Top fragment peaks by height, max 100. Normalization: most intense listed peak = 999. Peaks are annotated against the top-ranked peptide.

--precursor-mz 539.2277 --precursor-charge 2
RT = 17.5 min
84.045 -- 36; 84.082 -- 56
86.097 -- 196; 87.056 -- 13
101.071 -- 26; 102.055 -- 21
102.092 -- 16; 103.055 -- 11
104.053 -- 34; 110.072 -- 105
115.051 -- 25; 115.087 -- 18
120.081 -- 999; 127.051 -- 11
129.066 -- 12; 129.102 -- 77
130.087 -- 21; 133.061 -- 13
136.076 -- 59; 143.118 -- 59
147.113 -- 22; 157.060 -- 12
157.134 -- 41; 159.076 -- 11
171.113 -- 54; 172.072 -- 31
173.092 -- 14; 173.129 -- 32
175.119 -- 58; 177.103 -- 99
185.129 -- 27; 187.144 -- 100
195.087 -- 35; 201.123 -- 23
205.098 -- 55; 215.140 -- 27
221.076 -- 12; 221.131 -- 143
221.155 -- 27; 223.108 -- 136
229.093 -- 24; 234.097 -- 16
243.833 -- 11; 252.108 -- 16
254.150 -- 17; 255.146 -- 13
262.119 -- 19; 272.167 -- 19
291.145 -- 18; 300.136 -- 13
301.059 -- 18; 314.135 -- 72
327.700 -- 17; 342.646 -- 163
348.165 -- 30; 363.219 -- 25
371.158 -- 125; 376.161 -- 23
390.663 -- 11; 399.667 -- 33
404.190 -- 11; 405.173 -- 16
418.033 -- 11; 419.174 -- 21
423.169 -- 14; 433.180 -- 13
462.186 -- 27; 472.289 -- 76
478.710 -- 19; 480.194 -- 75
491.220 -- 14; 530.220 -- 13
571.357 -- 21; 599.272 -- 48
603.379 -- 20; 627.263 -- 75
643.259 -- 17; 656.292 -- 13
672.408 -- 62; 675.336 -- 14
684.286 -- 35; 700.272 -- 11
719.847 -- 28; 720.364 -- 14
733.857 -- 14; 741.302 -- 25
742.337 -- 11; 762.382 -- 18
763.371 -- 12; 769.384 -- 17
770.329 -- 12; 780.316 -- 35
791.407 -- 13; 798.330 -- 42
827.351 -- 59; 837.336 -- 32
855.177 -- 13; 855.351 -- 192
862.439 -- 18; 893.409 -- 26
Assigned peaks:
y(2) 223.108
b(2) 195.087
b(3) 252.108
b(6) 423.169
b(7) 480.194
b(8) 627.263
b(8)++ 314.135
b(9) 684.286
b(9)++ 342.646
b(10) 741.302
b(10)++ 371.158
b(11) 798.330
b(11)++ 399.667
b(12) 855.351
y(2)-H2O 205.098
y(3)-H2O 262.119
b(3)-H2O 234.097
b(7)-H2O 462.186
b(11)-H2O 780.316
b(11)-H2O++ 390.663
b(12)-H2O 837.336
b(12)-H2O++ 419.174
a(8) 599.272
a(9) 656.292
a(11) 770.329
a(12) 827.351
p-H2O++ 530.220
internal GG-CO 87.056
internal GG 115.051
internal GGG 172.072
internal GGGG 229.093
imm. H 110.072
imm. F 120.081
Peptide matches:
* HGGGGGGFGGGGFG	confident
Molecular formula: C46H60N16O15 | Calculated mass: 1076.4424 Da | Organism: Homo sapiens | Stretches of unproven order: H1-G2, F13-G14

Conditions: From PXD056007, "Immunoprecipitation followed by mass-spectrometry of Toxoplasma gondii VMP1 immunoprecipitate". Species: Toxoplasma gondii RH. Sample conditions: strain: RH TIR1; material: tachyzoites grown in human foreskin fibroblasts; genotype: VMP1 auxin-inducible degron, HA-tagged; treatment: no auxin (IAA); time: 48 h post-infection; extract: anti-HA immunoprecipitate. Digestion was done with trypsin. These are HCD spectra acquired on Q Exactive HF.